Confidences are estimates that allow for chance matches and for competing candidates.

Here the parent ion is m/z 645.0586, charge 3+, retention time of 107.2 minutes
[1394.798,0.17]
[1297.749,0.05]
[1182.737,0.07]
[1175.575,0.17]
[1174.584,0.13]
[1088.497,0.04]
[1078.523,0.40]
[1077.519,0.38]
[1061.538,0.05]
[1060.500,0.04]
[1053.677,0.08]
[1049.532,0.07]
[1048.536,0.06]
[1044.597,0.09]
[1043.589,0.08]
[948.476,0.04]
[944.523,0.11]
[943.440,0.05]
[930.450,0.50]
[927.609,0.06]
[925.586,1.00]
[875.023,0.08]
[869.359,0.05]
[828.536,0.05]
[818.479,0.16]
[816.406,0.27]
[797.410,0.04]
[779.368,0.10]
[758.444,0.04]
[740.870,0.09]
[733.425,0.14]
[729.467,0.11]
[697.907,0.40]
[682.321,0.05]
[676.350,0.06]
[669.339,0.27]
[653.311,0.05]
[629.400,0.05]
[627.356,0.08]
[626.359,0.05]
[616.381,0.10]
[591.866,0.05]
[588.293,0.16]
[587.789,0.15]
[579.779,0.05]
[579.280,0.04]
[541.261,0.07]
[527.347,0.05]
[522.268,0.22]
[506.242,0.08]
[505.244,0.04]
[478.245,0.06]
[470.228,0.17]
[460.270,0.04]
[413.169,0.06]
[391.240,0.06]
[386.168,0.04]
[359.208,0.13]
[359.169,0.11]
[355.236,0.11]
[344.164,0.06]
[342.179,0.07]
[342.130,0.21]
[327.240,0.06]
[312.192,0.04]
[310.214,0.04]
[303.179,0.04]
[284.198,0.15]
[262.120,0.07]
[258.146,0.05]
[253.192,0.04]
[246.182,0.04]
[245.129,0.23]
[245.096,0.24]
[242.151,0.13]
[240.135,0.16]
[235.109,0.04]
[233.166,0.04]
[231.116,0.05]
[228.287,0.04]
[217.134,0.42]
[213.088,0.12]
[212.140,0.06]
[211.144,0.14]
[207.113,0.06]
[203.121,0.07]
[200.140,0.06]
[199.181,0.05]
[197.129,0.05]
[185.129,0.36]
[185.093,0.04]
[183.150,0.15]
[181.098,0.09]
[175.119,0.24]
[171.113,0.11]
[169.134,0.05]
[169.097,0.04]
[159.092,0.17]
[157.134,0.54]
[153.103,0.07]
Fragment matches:
ion	m/z
y1	175.12
y5	616.38
y6	729.47
y7	828.54
y8	925.59
y9	1053.68
y9²⁺	527.35
y10	1182.74
y10²⁺	591.87
y11	1297.75
y12	1394.80
y12²⁺	697.91
y13²⁺	733.43
y15²⁺	818.48
y16²⁺	875.02
b2	185.13
b4	355.24
a2	157.13
a4	327.24
GLA internal	242.15
LLG internal	284.20
PVL internal	310.21
PDE internal	342.13
APDE internal	413.17
PDEK internal	470.23
Hits: {"ALLGLAPDEKPVLSQILR": 0.90}
PTMs: none; Chemical formula: C88H153N23O25; Explained intensity: 37%; Backbone bonds with an ion: 13 of 17; Observed mass: 1932.154 Da

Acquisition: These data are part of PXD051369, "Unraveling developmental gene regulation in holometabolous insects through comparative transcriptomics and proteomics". Source species: Bombyx mori. Sample details: material: whole animal; time: pupa, day 3 post-pupation; stage: pupa. Digested with trypsin. Instrument used: Orbitrap Exploris 480. Fragmentation used: HCD.